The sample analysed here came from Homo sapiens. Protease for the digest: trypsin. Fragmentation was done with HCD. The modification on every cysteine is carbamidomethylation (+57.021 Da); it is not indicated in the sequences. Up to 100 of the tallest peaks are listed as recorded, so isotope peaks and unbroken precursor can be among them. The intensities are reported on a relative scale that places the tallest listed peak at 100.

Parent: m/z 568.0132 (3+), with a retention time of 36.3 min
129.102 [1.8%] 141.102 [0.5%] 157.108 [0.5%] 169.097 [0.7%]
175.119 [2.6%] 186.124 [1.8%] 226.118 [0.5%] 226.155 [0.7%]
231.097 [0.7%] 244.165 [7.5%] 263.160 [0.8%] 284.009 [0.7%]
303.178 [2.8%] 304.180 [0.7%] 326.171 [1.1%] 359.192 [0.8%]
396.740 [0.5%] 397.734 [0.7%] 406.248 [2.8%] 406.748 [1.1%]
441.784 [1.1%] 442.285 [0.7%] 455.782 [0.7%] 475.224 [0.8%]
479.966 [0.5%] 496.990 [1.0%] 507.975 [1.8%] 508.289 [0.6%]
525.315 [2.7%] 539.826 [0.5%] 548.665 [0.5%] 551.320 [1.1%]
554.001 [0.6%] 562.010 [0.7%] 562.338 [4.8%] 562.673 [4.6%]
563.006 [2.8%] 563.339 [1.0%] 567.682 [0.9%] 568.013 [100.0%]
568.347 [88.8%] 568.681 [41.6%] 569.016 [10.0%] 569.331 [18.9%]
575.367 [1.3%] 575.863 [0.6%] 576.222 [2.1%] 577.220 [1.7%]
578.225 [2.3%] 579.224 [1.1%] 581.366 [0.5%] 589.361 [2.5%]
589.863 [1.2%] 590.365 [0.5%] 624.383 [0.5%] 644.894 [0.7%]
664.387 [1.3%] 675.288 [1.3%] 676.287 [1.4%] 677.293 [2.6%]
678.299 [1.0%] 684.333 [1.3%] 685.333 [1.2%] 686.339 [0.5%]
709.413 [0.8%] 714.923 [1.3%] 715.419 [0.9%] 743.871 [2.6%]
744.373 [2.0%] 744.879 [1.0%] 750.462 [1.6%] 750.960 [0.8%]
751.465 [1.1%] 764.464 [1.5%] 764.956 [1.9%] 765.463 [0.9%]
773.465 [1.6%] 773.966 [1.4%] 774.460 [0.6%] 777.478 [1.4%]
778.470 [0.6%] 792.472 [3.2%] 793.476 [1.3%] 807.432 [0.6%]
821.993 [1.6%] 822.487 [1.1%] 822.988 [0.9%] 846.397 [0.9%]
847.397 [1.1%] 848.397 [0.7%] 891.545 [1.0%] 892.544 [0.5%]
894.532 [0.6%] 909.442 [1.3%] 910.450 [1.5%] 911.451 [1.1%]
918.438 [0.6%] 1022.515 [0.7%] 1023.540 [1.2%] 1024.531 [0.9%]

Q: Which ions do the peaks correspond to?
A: 157.108 -> y1-H2O | 175.119 -> y1 | 263.160 -> y5++ | 396.740 -> y8++ | 397.734 -> b6-NH3++ | 406.248 -> b6++ | 406.748 -> b6++ iso1 | 455.782 -> b7++ | 508.289 -> y5-NH3 | 525.315 -> y5 | 539.826 -> b9++ | 562.010 -> precursor-H2O+++ | 562.338 -> precursor-NH3+++ | 562.673 -> precursor-NH3+++ iso1 | 563.006 -> precursor-NH3+++ iso2 | 563.339 -> precursor-NH3+++ iso3 | 568.013 -> precursor+++ | 568.347 -> precursor+++ iso1 | 568.681 -> precursor+++ iso2 | 569.016 -> precursor+++ iso3 | 589.361 -> b10++ | 589.863 -> b10++ iso1 | 590.365 -> b10++ iso2 | 624.383 -> y6 | 644.894 -> y12++ | 709.413 -> y13++ | 714.923 -> b13++ | 715.419 -> b13++ iso1 | 764.464 -> b14++ | 764.956 -> y14-NH3++ | 765.463 -> y14-NH3++ iso1 | 773.465 -> y14++ | 773.966 -> y14++ iso1 | 774.460 -> y14++ iso2 | 792.472 -> y8 | 793.476 -> y8 iso1 | 891.545 -> y9 | 892.544 -> y9 iso1

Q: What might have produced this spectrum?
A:
1. RKEQLRVPAVPPGVR [99%]

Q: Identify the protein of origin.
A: DNA-directed RNA polymerase III subunit RPC5 (POLR3E, Q9NVU0), residues 482 to 496.

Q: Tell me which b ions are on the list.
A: b6, b7, b9, b10, b13 and b14.